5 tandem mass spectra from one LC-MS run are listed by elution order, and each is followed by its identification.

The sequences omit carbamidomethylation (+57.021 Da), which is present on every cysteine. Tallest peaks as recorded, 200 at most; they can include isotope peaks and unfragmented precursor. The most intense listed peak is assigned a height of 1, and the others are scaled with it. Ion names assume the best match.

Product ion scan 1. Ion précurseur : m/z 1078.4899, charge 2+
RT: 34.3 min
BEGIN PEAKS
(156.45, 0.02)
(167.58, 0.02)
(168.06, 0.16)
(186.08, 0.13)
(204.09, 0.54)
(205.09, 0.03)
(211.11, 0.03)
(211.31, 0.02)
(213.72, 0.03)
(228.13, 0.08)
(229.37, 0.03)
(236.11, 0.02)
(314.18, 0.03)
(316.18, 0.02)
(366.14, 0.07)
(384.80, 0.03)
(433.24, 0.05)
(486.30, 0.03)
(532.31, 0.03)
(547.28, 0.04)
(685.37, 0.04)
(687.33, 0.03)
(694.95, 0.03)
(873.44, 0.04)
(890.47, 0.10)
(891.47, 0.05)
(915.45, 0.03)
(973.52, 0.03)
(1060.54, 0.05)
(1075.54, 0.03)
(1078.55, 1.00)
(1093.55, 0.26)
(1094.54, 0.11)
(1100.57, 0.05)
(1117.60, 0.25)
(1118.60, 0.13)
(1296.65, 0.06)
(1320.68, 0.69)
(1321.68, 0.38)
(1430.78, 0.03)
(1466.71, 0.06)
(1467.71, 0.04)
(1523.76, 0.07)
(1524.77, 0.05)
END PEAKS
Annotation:
168.06,oxonium HexNAc-2H2O
186.08,oxonium HexNAc-H2O
204.09,oxonium HexNAc
205.09,oxonium HexNAc iso1
211.11,b2-NH3
228.13,b2
314.18,y3-H2O
366.14,oxonium HexHexNAc
433.24,y4
532.31,y5
685.37,b6
873.44,y8-NH3
890.47,y8
891.47,y8 iso1
1117.60,Y0
1118.60,Y0 iso1
1320.68,Y1
1321.68,Y1 iso1
1523.76,Y2
1524.77,Y2 iso1
First choice: VQPFNVTQGK, glycosylated (about 1038 Da of glycan, composition uncertain) (90%)
Measured neutral mass: 2154.965 Da

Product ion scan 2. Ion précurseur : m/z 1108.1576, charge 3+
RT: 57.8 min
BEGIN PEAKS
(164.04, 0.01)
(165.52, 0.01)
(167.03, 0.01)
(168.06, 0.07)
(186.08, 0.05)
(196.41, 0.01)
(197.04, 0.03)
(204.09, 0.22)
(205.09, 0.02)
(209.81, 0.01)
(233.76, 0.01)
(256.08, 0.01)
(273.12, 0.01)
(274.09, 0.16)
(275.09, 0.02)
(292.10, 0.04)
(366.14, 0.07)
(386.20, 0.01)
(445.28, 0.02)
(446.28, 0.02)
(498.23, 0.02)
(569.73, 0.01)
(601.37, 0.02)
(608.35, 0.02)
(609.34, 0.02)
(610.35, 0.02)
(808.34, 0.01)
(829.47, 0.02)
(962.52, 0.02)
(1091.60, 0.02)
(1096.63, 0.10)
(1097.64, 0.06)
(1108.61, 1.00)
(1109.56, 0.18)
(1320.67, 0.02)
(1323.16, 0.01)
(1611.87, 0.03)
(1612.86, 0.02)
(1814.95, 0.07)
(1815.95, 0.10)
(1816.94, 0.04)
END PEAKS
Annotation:
168.06,oxonium HexNAc-2H2O
186.08,oxonium HexNAc-H2O
204.09,oxonium HexNAc
205.09,oxonium HexNAc iso1
274.09,oxonium NeuAc-H2O
275.09,oxonium NeuAc-H2O iso1
292.10,oxonium NeuAc
366.14,oxonium HexHexNAc
498.23,b5-H2O
601.37,y6
829.47,y8
1096.63,y11
1097.64,y11 iso1
1611.87,Y0
1612.86,Y0 iso1
1814.95,Y1
1815.95,Y1 iso1
1816.94,Y1 iso2
First choice: AN[Glycan:HexNAc3Hex5NeuAc1]TTQPGIVEGGQVLK (90%)
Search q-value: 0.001
Protein: Integrin alpha-V (ITGAV, P06756)
Measured neutral mass: 3321.451 Da

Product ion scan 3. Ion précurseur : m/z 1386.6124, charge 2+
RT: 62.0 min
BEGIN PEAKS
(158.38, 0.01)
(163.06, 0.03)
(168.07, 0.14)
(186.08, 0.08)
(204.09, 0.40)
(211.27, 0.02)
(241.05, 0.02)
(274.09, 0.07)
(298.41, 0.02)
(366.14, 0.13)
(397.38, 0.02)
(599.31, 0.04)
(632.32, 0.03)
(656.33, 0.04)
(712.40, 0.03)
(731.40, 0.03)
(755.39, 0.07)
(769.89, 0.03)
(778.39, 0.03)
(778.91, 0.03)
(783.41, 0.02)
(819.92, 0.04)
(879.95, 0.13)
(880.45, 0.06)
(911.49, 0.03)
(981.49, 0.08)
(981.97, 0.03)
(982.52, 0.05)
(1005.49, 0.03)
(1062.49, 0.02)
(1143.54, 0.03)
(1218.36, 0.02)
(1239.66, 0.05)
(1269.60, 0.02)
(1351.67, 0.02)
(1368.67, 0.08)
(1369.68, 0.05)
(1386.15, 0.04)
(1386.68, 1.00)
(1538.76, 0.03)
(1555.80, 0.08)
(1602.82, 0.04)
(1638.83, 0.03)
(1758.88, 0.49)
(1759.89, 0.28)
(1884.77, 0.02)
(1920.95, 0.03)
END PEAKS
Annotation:
168.07,oxonium HexNAc-2H2O
186.08,oxonium HexNAc-H2O
204.09,oxonium HexNAc
366.14,oxonium HexHexNAc
599.31,y4
632.32,b12-NH3^2
712.40,y5
778.39,Y0^2
783.41,y6
879.95,Y1^2
880.45,Y1^2 iso1
911.49,y7
981.49,Y2^2
982.52,y8
1062.49,Y3^2
1143.54,Y4^2
1555.80,Y0
1758.88,Y1
1759.89,Y1 iso1
First choice: SAN[Glycan:HexNAc2Hex5]STLAQALHWTR (90%)
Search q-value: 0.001
Protein: Lipase maturation factor 2 (LMF2, Q9BU23)
Measured neutral mass: 2771.210 Da

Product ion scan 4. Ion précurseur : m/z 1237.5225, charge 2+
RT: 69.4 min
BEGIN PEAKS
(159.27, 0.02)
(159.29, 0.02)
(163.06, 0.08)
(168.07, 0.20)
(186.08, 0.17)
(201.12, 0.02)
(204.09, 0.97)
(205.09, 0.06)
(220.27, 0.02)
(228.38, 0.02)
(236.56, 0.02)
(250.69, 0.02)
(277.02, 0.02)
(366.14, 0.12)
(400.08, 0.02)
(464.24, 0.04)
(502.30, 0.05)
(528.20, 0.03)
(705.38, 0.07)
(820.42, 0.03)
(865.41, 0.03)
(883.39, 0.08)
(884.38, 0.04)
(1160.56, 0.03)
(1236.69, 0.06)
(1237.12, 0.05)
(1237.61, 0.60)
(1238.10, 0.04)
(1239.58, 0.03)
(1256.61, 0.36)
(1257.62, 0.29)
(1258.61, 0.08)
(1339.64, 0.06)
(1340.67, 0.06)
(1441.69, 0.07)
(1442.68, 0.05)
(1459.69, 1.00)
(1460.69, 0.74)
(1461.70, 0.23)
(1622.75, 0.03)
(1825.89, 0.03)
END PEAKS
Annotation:
168.07,oxonium HexNAc-2H2O
186.08,oxonium HexNAc-H2O
201.12,a2
204.09,oxonium HexNAc
205.09,oxonium HexNAc iso1
366.14,oxonium HexHexNAc
502.30,y5
528.20,oxonium Hex2HexNAc
883.39,b8
1256.61,Y0
1257.62,Y0 iso1
1459.69,Y1
1460.69,Y1 iso1
1461.70,Y1 iso2
First choice: DIYTFDGALN[Glycan:HexNAc2Hex5]K picked at isotope +1 (90%)
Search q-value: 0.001
Protein: Leukocyte surface antigen CD47 (CD47, Q08722)
Measured neutral mass: 2473.030 Da (M+1 peak)

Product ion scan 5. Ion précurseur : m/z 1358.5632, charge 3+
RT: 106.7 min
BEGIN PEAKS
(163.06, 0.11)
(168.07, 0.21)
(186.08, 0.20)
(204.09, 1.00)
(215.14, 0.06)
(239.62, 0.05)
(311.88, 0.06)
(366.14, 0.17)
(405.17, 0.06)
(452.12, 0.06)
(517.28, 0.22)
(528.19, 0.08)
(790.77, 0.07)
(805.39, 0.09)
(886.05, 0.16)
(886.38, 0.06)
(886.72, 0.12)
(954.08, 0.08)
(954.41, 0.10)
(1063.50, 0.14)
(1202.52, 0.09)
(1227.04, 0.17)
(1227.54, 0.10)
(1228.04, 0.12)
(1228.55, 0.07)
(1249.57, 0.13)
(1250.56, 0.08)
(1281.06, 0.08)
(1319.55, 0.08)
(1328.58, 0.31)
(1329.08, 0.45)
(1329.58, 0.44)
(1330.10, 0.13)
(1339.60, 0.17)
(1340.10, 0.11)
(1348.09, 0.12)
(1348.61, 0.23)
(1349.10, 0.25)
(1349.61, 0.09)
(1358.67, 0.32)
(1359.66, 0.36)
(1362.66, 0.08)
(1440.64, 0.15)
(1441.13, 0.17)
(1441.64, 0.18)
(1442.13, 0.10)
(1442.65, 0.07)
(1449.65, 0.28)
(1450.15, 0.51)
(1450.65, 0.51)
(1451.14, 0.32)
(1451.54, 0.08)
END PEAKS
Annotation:
168.07,oxonium HexNAc-2H2O
186.08,oxonium HexNAc-H2O
204.09,oxonium HexNAc
215.14,a2
366.14,oxonium HexHexNAc
517.28,y4
528.19,oxonium Hex2HexNAc
805.39,y6
1063.50,y8
1227.04,y20^2
1227.54,y20^2 iso1
1228.04,y20^2 iso2
1228.55,y20^2 iso3
1249.57,y9
1348.09,Y0^2
1348.61,Y0^2 iso1
1349.10,Y0^2 iso2
1349.61,Y0^2 iso3
1362.66,y10
1449.65,Y1^2
1450.15,Y1^2 iso1
1450.65,Y1^2 iso2
First choice: ELPGVCN[Glycan:HexNAc2Hex6]ETMMALWEECKPCLK (90%)
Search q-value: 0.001
Protein: Clusterin (CLU, P10909)
Measured neutral mass: 4072.668 Da

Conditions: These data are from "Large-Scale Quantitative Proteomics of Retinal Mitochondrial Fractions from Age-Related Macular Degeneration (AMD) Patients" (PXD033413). Source organism: Homo sapiens. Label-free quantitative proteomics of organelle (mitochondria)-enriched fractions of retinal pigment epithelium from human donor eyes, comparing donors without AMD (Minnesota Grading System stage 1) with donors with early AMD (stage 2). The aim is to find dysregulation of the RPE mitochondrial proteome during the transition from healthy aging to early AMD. Conditions of this sample: material: retinal pigment epithelium, organelle-enriched fraction; clinical group: early AMD (Minnesota Grading System stage 2). Digestion: trypsin. Instrument for these spectra: Orbitrap Fusion Lumos.